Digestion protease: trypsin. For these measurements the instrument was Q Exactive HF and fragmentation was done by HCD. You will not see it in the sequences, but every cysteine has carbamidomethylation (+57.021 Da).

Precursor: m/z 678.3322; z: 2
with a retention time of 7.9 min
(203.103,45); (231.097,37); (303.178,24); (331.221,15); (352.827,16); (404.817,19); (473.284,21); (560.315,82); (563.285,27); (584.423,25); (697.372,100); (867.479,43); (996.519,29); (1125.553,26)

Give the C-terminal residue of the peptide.
R = arginine.

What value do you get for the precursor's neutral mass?
Multiplying (m/z − 1.00728) by 2 gives a neutral mass of 1354.650 Da.

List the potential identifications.
  TEEEK[+42.0106]HSAVQR - confident

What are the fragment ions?
y6 = 697.372, y5 = 560.315, a2 = 203.103, y7 = 867.479, b2 = 231.097, y8 = 996.519, y9++ = 563.285, y9 = 1125.553, y2 = 303.178, y4 = 473.284

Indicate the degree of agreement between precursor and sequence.
With a calculated m/z of 678.3311, the error comes to +1.6 ppm.